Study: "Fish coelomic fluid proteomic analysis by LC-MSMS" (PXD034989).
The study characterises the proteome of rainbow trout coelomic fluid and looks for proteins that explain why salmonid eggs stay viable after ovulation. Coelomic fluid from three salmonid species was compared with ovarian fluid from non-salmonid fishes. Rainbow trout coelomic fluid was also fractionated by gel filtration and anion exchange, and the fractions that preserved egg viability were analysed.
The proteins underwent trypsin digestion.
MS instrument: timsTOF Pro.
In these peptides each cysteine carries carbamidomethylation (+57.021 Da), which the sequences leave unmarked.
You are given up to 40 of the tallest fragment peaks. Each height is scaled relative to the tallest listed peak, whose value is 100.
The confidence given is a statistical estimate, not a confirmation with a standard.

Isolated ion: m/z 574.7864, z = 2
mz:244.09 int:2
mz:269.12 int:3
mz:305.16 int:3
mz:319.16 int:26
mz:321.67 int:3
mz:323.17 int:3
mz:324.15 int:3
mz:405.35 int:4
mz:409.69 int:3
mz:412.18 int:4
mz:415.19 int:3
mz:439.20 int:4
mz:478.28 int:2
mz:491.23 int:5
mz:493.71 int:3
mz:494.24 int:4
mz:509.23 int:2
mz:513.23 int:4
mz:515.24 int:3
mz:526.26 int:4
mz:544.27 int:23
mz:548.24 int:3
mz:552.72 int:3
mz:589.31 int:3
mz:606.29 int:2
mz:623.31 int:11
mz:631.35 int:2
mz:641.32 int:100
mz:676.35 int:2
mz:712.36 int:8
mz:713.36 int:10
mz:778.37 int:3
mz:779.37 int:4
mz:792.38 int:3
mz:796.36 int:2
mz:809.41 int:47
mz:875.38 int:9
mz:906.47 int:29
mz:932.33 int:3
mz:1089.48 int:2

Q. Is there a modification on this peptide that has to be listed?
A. Negative.

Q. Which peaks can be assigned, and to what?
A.
int(GNP): 269.12
y3: 319.16
int(PPQ): 323.17
b6-17: 491.23
y5-18: 526.26
y5: 544.27
int(PAPPQD): 606.29
y6-18: 623.31
y6: 641.32
y7: 712.36
y8-17: 792.38
y8: 809.41
y9: 906.47

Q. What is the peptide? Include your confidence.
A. AGNPPAPPQDGK 99%

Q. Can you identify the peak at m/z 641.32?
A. The peak at m/z 641.32 comes from y6, that is, the last 6 residues (PPQDGK), charge 1+.

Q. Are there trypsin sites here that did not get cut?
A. None.

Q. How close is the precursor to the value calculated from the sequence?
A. The theoretical m/z is 574.7884, which gives an error of -3.4 ppm.